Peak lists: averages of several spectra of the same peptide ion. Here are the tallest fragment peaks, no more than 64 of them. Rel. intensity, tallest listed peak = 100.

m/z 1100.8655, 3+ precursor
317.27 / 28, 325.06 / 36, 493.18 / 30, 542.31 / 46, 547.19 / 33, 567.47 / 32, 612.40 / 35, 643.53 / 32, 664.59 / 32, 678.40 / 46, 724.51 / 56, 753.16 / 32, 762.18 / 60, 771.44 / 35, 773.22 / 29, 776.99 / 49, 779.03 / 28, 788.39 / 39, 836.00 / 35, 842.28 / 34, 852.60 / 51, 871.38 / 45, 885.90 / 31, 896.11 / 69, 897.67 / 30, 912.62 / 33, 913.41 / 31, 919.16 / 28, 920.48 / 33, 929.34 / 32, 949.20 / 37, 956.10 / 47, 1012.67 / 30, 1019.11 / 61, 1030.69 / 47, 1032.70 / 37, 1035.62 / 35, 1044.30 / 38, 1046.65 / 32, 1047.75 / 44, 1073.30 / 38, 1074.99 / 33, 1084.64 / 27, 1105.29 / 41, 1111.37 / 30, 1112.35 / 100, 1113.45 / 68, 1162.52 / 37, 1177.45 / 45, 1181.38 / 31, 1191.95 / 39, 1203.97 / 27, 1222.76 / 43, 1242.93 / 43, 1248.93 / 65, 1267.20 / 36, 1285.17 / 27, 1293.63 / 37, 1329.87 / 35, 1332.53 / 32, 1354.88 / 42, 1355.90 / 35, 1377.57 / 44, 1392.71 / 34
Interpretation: EAEGSHIM(+15.99)LGAQNVDLNLSGAFTGETSAAM(+15.99)L(+6.02)K
Confidence: probable, 90%
Alternatives: none
Mods: oxidation on M8, oxidation on M30 and a heavy SILAC label on L31
Calculated mass: 3299.5745 Da
Backbone bonds with an ion: 6 of 31
Stretches of unproven order: E1-I7, L9-N13, V14-L18, S19-G20, A21-F22, T23-K32
Fragment annotation: 724.51 (b7), 871.38 (b8), 1012.67 (y10-H2O), 1030.69 (y10), 1084.64 (a11), 1248.93 (y12), 1354.88 (b13), 1355.90 (b13 M+1), 1392.71 (y14)

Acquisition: The sample was sourced from Escherichia coli. The fragments were produced by HCD. The fragment scans are low resolution (about ±0.5 m/z).